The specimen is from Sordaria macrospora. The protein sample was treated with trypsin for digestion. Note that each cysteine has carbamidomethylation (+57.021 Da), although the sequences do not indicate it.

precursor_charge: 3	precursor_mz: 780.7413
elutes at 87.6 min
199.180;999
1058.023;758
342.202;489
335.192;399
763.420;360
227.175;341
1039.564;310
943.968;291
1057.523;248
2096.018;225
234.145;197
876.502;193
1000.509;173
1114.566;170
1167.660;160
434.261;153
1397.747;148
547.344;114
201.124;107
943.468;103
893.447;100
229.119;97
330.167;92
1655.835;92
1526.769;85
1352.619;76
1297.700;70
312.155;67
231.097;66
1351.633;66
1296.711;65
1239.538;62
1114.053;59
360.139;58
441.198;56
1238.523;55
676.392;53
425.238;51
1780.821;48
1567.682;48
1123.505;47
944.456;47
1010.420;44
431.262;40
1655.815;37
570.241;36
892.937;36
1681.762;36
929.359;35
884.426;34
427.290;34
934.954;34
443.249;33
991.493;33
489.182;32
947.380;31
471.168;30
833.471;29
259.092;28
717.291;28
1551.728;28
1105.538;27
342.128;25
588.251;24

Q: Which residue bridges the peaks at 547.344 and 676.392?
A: The two peaks differ by 129.048; this matches glutamate (E), residue mass 129.043.

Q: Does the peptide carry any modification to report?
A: No, none.

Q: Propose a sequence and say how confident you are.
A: LLDLTEEETEKYISELVTSK (95%)

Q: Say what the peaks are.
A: 234.145 y2, 335.192 y3, 434.261 y4, 547.344 y5, 676.392 y6, 763.420 y7, 876.502 y8, 1039.564 y9, 1167.660 y10, 1296.711 y11, 1397.747 y12, 1655.835 y14, 892.937 y15++, 1057.523 y18++, 1114.053 y19++, 227.175 b2, 342.202 b3, 943.468 b8, 884.426 y15-NH3++, 934.954 y16-NH3++, 991.493 y17-NH3++, 2096.018 y18-H2O, 1105.538 y19-NH3++, 199.180 a2, 201.124 internal IS, 229.119 internal LD, 231.097 internal TE, 259.092 internal EE, 312.155 internal DLT-H2O, 330.167 internal DLT, 342.128 internal TEE-H2O, 360.139 internal TEE, 443.249 internal LDLT, 489.182 internal TEEE

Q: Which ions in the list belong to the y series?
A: y2, y3, y4, y5, y6, y7, y8, y9, y10, y11, y12, y14, y15, y18 and y19.

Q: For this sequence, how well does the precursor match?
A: Theoretical m/z = 780.7405, thus error = +1.1 ppm.